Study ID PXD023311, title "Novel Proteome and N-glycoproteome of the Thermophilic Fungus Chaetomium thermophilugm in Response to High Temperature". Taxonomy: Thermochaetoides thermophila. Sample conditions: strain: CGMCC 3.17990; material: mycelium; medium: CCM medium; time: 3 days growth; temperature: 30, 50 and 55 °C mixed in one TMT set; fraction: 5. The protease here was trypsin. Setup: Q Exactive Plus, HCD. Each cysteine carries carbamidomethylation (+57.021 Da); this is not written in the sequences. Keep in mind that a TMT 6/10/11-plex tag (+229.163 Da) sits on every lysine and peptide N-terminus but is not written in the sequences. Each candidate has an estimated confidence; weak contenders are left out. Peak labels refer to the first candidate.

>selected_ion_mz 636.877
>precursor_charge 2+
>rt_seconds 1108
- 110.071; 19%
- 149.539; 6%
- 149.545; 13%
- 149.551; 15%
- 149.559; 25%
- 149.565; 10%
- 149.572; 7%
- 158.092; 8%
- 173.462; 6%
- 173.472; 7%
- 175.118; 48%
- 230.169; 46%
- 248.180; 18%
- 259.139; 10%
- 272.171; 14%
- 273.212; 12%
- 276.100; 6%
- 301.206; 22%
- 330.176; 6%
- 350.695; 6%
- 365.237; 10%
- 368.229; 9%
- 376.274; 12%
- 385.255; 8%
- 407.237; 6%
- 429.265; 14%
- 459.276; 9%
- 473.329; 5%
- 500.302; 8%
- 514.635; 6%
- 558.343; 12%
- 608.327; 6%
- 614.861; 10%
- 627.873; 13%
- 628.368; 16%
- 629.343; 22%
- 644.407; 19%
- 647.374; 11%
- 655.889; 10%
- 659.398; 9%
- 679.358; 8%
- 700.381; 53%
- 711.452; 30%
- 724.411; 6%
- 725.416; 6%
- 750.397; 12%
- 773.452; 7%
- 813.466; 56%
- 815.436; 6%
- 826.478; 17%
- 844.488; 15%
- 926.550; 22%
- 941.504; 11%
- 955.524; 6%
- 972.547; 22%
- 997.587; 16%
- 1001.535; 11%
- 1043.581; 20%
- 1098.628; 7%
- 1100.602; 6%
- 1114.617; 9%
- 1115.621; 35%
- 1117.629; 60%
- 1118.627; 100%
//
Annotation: b6 at 813.466, b5 at 700.381, y1 at 175.118, whole tag at 230.169, b7 at 926.550, y9 at 972.547, b1 at 301.206, b4 at 629.343, y6 at 644.407, y8-H2O at 826.478, b8 at 997.587, precursor-NH3^2 at 628.368, y8 at 844.488, b2 at 429.265, precursor-H2O^2 at 627.873, a1 at 273.212, y2-NH3 at 259.139, y1-NH3 at 158.092, b3 at 500.302, y7 at 773.452, b9 at 1098.628, y3-NH3 at 330.176, y9-NH3 at 955.524
Assignment: AQAEAILATR
Probability: 0.99
Cleavages seen: 9 of 9 | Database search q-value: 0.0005 | From protein: Band 7 domain-containing protein (CTHT_0019930, G0S372) | Protein positions: 275-284 | Observed mass: 1271.739 Da | Stretches of unproven order: none